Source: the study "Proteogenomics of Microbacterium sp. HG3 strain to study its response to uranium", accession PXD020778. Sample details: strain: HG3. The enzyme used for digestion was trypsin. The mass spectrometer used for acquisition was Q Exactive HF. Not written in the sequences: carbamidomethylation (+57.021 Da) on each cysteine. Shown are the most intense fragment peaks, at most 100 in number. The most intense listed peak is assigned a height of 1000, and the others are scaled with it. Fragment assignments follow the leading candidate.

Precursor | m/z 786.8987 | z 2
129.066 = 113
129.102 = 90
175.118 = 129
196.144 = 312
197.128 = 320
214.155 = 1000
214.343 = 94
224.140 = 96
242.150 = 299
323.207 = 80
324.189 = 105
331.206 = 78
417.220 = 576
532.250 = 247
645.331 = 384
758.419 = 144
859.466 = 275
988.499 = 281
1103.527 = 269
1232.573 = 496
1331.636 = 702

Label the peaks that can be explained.
a2+ = 214.155; y12+ = 1331.636; y4+ = 417.220; y11+ = 1232.573; y6+ = 645.331; b2+ = 242.150; y9+ = 988.499; y8+ = 859.466; y10+ = 1103.527; y5+ = 532.250; y7+ = 758.419; y1+ = 175.118; b3-NH3+ = 324.189; b2-H2O+ = 224.140; b3-H2O+ = 323.207

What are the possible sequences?
  QIVEDETILDGNAR | 0.99